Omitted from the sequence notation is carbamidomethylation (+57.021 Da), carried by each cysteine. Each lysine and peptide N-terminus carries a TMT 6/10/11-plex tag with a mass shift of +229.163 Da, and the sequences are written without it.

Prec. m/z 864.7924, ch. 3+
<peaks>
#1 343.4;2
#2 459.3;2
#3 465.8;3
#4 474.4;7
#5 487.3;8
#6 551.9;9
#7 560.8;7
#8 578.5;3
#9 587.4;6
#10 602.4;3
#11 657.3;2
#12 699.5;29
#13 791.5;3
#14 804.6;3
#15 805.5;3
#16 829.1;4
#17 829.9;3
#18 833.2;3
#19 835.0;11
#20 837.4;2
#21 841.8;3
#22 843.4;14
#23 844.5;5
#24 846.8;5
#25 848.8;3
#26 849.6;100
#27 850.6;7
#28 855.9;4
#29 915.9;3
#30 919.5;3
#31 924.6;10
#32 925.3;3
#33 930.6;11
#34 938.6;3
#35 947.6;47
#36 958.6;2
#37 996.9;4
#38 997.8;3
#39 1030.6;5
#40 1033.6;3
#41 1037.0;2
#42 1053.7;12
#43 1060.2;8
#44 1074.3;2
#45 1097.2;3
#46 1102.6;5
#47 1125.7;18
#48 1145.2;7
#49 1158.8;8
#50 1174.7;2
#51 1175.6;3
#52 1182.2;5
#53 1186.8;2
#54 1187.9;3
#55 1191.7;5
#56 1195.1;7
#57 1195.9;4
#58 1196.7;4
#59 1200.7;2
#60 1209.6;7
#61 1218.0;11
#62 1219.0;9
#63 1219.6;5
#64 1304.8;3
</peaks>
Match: LGSPDYGNSALLS[Formyl]LPGYRPTTR
Chance of being right: 45%
Other contenders: LGSPDYGNSALLSLPGYRPTT[Formyl]R, 15%; LGSPDYGNSALLSLPGYRPT[Formyl]TR, 5%
The doubt is over which residue is modified.
Measured neutral mass: 2591.355 Da
Peak identities (best match): [(343.4, "b1"), (459.3, "a3"), (474.4, "y4"), (487.3, "b3"), (699.5, "b5"), (919.5, "b7"), (930.6, "y8-NH3"), (947.6, "y8"), (1033.6, "b8"), (1053.7, "y19 2+"), (1060.2, "b18 2+"), (1097.2, "y20 2+"), (1102.6, "b9-H2O"), (1125.7, "y21 2+"), (1174.7, "b10-NH3"), (1175.6, "y10"), (1191.7, "b10"), (1304.8, "b11")]

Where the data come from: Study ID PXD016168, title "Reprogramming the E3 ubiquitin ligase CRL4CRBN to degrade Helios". The sample derives from Homo sapiens. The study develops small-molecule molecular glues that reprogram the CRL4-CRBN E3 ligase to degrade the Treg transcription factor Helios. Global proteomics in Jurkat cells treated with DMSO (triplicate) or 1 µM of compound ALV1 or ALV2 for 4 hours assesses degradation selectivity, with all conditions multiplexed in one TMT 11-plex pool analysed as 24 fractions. The proteins underwent trypsin digestion. The peptide ions were fragmented by CID; the mass spectrometer was Orbitrap Fusion Lumos. Fragment m/z values are accurate only to about 0.5.